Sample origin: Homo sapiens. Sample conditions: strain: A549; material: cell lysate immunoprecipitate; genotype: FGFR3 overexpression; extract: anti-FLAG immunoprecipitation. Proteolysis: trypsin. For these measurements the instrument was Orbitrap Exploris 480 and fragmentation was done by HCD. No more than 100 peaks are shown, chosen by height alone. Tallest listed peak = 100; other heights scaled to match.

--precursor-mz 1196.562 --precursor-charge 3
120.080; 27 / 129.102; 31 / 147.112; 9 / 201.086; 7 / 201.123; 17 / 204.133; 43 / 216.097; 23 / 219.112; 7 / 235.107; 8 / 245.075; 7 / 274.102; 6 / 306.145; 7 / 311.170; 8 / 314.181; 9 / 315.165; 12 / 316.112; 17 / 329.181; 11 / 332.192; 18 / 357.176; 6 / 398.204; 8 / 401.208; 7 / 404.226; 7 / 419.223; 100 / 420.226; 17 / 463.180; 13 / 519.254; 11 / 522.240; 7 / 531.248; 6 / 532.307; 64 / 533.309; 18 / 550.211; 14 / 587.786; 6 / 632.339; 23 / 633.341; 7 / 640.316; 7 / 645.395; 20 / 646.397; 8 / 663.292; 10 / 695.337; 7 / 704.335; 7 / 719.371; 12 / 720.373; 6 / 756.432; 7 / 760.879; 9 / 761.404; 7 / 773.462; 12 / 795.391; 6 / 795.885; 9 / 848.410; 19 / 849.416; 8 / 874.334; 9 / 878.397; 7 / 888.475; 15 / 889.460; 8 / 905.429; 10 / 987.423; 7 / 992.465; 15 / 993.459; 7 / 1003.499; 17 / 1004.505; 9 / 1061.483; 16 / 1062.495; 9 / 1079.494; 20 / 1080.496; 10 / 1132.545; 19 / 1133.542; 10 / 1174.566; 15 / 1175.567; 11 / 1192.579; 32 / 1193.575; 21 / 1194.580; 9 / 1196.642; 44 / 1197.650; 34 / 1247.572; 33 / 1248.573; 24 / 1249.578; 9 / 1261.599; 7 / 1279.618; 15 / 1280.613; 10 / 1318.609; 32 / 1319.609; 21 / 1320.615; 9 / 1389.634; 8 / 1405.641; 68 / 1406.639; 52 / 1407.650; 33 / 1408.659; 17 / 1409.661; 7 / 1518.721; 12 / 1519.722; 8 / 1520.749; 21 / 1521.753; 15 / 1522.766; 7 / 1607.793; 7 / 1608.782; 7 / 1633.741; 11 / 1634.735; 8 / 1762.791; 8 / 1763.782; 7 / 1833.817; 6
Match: KFQDLSEGSSISQLSFAEDISADEDDQILSQGK
Est. probability: 0.99
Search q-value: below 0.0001
Protein: Ribosomal RNA processing protein 1 homolog B (RRP1B, Q14684)
Residues: 330-362
Measured neutral mass: 3586.664 Da
Residues the ladder does not order: K1-Q3, D26-Q27
Fragment ions:
| m/z | ion |
|---|---|
| 419.223 | y4 |
| 1405.641 | y13 |
| 532.307 | y5 |
| 1406.639 | y13 13C |
| 204.133 | y2 |
| 1407.650 | y13 13C2 |
| 1247.572 | y11 |
| 1318.609 | y12 |
| 1192.579 | b11 |
| 129.102 | y1-H2O |
| 120.080 | imm(F) |
| 1248.573 | y11 13C |
| 632.339 | b5 |
| 216.097 | SQ internal |
| 1319.609 | y12 13C |
| 1193.575 | b11 13C |
| 1520.749 | b14 |
| 645.395 | y6 |
| 1079.494 | b10 |
| 848.410 | b7 |
| 1132.545 | y10 |
| 533.309 | y5 13C |
| 332.192 | y3 |
| 201.123 | LS internal |
| 316.112 | AED internal |
| 1408.659 | y13 13C3 |
| 1003.499 | y9 |
| 420.226 | y4 13C |
| 1061.483 | b10-H2O |
| 1279.618 | b12 |
| 1174.566 | b11-H2O |
| 992.465 | b9 |
| 888.475 | y8 |
| 1521.753 | b14 13C |
| 463.180 | FAED internal |
| 719.371 | b6 |
| 1518.721 | y14 |
| 315.165 | y3-NH3 |
| 519.254 | b4 |
| 329.181 | ISQ internal |
| 1175.567 | b11-H2O 13C |
| 1633.741 | y15 |
| 905.429 | b8 |
| 1133.542 | y10 13C |
| 1280.613 | b12 13C |
| 1080.496 | b10 13C |
| 1062.495 | b10-H2O 13C |
| 314.181 | y3-H2O |
| 1320.615 | y12 13C2 |
| 1194.580 | b11 13C2 |
| 760.879 | b14++ |
| 1249.578 | y11 13C2 |
| 795.885 | b15-NH3++ |
| 147.112 | y1 |
| 1004.505 | y9 13C |
| 235.107 | SF internal |
| 1634.735 | y15 13C |
| 646.397 | y6 13C |
| 849.416 | b7 13C |
| 1519.722 | y14 13C |
| 1762.791 | y16 |
| 311.170 | ISQ-H2O internal |
| 1261.599 | b12-H2O |
| 306.145 | SFA internal |
| 695.337 | b13-H2O++ |
| 633.341 | b5 13C |
| 219.112 | FA internal |
| 1763.782 | y16 13C |
| 245.075 | ED internal |
| 1607.793 | b15 |
| 201.086 | AE internal |
| 404.226 | b3 |
| 704.335 | b13++ |
| 640.316 | b12++ |
| 1522.766 | b14 13C2 |
| 756.432 | y7-NH3 |
| 401.208 | y4-H2O |
| 1833.817 | y17 |
| 357.176 | QDL internal |
| 531.248 | b10-H2O++ |
| 720.373 | b6 13C |
| 587.786 | b11-H2O++ |
| 274.102 | SEG internal |
| 795.391 | b15-H2O++ |